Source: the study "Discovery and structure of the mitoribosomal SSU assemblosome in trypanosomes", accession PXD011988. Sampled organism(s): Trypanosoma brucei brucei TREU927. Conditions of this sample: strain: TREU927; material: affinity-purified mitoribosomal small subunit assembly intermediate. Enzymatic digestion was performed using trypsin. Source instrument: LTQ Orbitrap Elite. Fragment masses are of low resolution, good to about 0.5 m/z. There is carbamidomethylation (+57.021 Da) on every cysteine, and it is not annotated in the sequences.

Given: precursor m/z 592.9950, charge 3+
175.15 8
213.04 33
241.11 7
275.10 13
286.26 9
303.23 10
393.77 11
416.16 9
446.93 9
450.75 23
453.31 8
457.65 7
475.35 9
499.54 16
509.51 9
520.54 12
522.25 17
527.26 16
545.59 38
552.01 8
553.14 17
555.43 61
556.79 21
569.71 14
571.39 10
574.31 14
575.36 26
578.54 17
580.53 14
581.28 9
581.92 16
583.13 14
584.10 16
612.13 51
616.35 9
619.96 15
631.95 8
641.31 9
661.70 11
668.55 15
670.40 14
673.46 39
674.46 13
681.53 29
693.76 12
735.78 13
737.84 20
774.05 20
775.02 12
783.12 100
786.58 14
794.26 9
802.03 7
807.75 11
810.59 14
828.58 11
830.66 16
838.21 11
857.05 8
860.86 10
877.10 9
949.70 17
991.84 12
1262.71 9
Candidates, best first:
- VITAAVLCYLQELQR (prob. 99%)
Modifications: only the fixed ones
Molecular formula: C79H133N21O23S
Share of listed intensity explained: 48%
Source protein: Uncharacterized protein (Tb10.70.7650, Q38CI0)
Organism: Trypanosoma brucei
Residues the ladder does not order: V1-I2, T3-A5
Fragment ions:
m/z 175.15: y1 +R
m/z 303.23: y2 +Q
m/z 545.59: y4 +EL
m/z 673.46: y5 +Q
m/z 786.58: y6 +L
m/z 949.70: y7 +Y
m/z 475.35: y7 2+
m/z 612.13: y9 2+ +LC
m/z 661.70: y10 2+ +V
m/z 783.12: y13 2+ +TAA
m/z 668.55: b7
m/z 828.58: b8 +C
m/z 553.14: b10 2+ +YL
m/z 681.53: b12 2+ +QE
m/z 802.03: b14 2+ +LQ
m/z 774.05: y13-H2O 2+
m/z 830.66: y14-H2O 2+
m/z 810.59: b8-H2O
m/z 286.26: y2-NH3 or a3
m/z 555.43: b6 or y8 2+
m/z 674.46: y5 iso1